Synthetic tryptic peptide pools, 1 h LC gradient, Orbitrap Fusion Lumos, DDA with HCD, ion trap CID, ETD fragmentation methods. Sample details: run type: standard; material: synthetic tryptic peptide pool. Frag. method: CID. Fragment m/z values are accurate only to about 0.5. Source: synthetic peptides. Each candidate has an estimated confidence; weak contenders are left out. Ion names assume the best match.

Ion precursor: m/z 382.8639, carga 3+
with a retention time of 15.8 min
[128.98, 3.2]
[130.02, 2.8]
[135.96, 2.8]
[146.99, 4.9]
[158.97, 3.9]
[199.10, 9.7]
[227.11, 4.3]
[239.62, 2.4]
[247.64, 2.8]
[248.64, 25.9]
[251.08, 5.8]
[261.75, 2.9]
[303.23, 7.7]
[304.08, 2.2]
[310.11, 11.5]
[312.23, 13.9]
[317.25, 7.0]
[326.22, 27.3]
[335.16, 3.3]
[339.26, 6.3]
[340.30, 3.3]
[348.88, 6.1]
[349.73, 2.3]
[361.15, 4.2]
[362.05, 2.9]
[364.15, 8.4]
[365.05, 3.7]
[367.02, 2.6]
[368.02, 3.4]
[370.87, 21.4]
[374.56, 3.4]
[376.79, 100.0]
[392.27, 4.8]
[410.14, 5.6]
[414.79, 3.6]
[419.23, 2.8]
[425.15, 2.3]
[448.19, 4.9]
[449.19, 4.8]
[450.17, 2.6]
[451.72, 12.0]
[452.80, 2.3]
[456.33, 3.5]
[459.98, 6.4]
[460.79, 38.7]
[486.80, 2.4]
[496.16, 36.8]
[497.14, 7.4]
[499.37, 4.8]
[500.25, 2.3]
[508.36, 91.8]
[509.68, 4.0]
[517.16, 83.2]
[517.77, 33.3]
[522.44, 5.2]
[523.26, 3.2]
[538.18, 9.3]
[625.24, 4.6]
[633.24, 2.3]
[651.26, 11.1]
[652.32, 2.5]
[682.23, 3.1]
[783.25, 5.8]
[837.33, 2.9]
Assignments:
146.99,y_1
310.11,y_2
496.16,y_4
248.64,y_4 2+
625.24,y_5
682.23,y_6
783.25,y_7
392.27,y_7 2+
460.79,y_8 2+
517.16,y_9 2+
227.11,b_2
364.15,b_3
651.26,b_6
326.22,b_6 2+
837.33,b_8
419.23,b_8 2+
128.98,y_1-H2O
451.72,y_8-H2O 2+
508.36,y_9-H2O 2+
633.24,b_6-H2O
199.10,a_2
376.79,precursor-H2O 3+
135.96,immonium Y
497.14,y_4 M+1
652.32,b_6 M+1
Candidates, best first:
1) IIHTGEN(+0.98)AYK: probable, 90%
Modifications: deamidation on N7 | Formula: C51H79N13O17 | Precursor error: -1.6 ppm | Residues the ladder does not order: N7-A8